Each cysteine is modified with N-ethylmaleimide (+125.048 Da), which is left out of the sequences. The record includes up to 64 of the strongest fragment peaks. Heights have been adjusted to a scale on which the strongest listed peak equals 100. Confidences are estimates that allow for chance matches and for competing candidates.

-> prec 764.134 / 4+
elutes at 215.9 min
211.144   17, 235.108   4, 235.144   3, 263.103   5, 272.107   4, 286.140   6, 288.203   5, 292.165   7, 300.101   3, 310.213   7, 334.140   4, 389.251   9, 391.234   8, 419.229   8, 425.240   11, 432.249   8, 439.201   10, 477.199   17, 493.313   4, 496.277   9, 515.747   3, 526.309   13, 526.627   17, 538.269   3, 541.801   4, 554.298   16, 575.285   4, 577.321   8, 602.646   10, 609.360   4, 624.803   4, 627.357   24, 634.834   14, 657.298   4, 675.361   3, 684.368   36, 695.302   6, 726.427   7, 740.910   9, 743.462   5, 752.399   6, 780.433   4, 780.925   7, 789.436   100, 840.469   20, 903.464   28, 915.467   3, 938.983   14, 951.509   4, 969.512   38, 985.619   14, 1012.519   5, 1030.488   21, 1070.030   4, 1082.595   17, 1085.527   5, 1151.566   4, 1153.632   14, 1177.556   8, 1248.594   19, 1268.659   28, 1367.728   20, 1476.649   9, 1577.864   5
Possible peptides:
#1 YKVYPTYDFACPIVDAIENVTHTLR, probability 99%
Modifications: only the fixed ones
Bond coverage: 21 of 24
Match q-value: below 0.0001
Species: Drosophila melanogaster
Observed mass: 3052.507 Da
Peak identities: internal PI = 211.144; internal DF-CO = 235.108; internal DF = 263.103; internal AC-CO = 272.107; internal VDA = 286.140; y2 = 288.203; b2 = 292.165; internal AC = 300.101; internal PIV = 310.213; internal DFA = 334.140; y3 = 389.251; b3 = 391.234; internal PIVD = 425.240; internal CPI = 439.201; internal PTYD = 477.199; internal PIVDA = 496.277; b8(2+) = 515.747; y4 = 526.309; y14(3+) = 526.627; internal CPIV = 538.269; y9(2+) = 541.801; b4 = 554.298; y10(2+) = 577.321; y15(3+) = 602.646; internal PIVDAI = 609.360; b10(2+) = 624.803; y5 = 627.357; y11(2+) = 634.834; y12-H2O(2+) = 675.361; y12(2+) = 684.368; internal PTYDFA = 695.302; y6 = 726.427; y13(2+) = 740.910; b6 = 752.399; y14-H2O(2+) = 780.433; y14-NH3(2+) = 780.925; y14(2+) = 789.436; y7 = 840.469; y15(2+) = 903.464; b7 = 915.467; y16(2+) = 938.983; y8-H2O = 951.509; y8 = 969.512; y17(2+) = 1012.519; b8 = 1030.488; y18(2+) = 1070.030; y9 = 1082.595; y19(2+) = 1151.566; y10 = 1153.632; b9 = 1177.556; b10 = 1248.594; y11 = 1268.659; y12 = 1367.728; b11 = 1476.649; y14 = 1577.864

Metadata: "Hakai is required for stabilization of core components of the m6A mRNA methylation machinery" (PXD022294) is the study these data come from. Taxonomy: Drosophila melanogaster. The sample: strain: S2R+; material: cells; genotype: control knockdown (lacZ dsRNA). Digestion protease: trypsin. Spectra were recorded on Q Exactive Plus using HCD fragmentation.